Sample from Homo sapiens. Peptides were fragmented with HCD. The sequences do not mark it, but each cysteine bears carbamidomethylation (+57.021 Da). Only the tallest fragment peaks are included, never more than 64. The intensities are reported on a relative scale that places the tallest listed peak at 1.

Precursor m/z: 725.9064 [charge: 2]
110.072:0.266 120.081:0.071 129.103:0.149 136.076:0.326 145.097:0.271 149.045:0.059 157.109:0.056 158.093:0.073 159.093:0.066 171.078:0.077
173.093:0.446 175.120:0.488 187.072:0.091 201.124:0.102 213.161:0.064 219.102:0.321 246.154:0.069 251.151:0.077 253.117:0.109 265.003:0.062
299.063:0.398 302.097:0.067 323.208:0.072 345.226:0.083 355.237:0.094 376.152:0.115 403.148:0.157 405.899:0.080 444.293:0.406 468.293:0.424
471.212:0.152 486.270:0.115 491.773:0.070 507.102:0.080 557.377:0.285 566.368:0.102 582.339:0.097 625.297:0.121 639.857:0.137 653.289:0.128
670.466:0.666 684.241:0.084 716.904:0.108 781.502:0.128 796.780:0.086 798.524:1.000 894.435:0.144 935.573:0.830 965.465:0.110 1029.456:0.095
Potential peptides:
- TADDLHQLLVVAR (prob. 99%)
Calculated mass: 1449.7940 Da | Precursor mass error: +2.9 ppm | Bonds covered: 11 of 12 | From protein: Mini-chromosome maintenance complex-binding protein (MCMBP, Q9BTE3) | Protein's organism: Homo sapiens | Neutral mass: 1449.798 Da | Order taken from the database: T1-A2
Assigned peaks:
mz,ion
798.52,y7
935.57,y8
670.47,y6
175.12,y1
173.09,b2
468.29,y8^2
444.29,y4
557.38,y5
145.10,a2
110.07,H immonium
403.15,b4
894.44,b8
639.86,y11^2
653.29,b6
781.50,y7-NH3
625.30,a6
716.90,precursor-H2O^2
582.34,y10^2
355.24,internal-QLL
187.07,internal-AD
345.23,y3
251.15,internal-LH
158.09,y1-NH3
246.15,y2
302.10,internal-ADD
213.16,internal-LV
157.11,y1-H2O